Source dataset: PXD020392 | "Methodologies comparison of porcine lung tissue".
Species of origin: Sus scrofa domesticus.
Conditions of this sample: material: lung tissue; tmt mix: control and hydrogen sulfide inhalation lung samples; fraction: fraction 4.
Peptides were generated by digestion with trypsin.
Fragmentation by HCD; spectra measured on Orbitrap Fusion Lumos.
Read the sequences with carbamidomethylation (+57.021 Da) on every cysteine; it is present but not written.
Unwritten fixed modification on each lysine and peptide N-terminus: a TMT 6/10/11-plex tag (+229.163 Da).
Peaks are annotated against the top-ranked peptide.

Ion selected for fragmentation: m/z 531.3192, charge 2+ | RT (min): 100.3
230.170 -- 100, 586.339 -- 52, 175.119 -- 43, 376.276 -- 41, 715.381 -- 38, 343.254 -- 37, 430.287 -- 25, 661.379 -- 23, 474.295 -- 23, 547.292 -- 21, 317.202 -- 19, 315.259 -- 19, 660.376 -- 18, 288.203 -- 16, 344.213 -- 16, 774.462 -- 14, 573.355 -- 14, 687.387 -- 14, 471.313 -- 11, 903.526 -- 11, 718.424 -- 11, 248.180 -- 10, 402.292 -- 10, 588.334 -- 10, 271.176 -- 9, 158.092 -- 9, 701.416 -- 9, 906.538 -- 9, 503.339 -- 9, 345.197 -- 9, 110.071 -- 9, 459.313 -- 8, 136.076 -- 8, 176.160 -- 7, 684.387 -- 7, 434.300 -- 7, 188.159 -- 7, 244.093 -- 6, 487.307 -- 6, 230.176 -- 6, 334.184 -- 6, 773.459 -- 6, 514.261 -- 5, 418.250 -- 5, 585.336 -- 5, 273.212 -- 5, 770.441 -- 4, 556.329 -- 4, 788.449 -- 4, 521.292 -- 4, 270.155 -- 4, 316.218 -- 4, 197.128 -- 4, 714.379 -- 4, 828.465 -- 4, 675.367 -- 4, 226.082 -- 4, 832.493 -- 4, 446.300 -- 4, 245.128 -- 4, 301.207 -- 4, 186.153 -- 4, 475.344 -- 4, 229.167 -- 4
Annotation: y1+ +R at 175.119, y6+ at 718.424, b1+ +N at 344.213, b3+ +PF at 588.334, b4+ +L at 701.416, b5+ +S at 788.449, y1-NH3+ at 158.092, b4-NH3+ at 684.387, b5-H2O+ at 770.441, a1+ at 316.218, intact tag at 230.170
Putative peptide: NPFLSVR
Confidence: fairly high, 95%
Other possibilities: n/a
Error: +0.6 ppm | Explained intensity: 26% | Bonds covered: 5 of 6 | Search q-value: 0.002